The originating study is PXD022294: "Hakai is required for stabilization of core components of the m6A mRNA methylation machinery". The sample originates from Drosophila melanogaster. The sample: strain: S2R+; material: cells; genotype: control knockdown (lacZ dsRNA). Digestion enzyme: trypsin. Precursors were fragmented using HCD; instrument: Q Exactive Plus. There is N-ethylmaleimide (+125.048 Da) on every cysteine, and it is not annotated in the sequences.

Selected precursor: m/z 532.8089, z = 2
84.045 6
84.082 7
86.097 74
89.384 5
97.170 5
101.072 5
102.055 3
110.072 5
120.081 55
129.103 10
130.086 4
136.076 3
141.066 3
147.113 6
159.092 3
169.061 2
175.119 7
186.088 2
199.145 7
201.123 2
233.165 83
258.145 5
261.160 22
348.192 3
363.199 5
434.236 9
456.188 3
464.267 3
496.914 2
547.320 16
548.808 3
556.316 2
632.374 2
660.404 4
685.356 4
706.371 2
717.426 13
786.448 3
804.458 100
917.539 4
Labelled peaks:
y1	175.119
y3	363.199
y4	434.236
y5	547.320
y6	660.404
y7	717.426
y8	804.458
y9	917.539
b2	261.160
b3	348.192
y8-H2O	786.448
a2	233.165
internal IS	201.123
internal ISG	258.145
Imm-L/I	86.097
Imm-F	120.081
Hits: {"FISGLLATSR": "99%"}
Modifications: none
Elemental formula: C48H81N13O14
Theoretical neutral mass: 1063.6026 Da
Precursor mass error: +0.6 ppm
Intensity explained: 80%
Bond coverage: 8 of 9
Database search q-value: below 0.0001
Protein match: Uncharacterized protein, isoform C (CG1295, M9MRV7)
Residues: 1207-1216
Observed mass: 1063.603 Da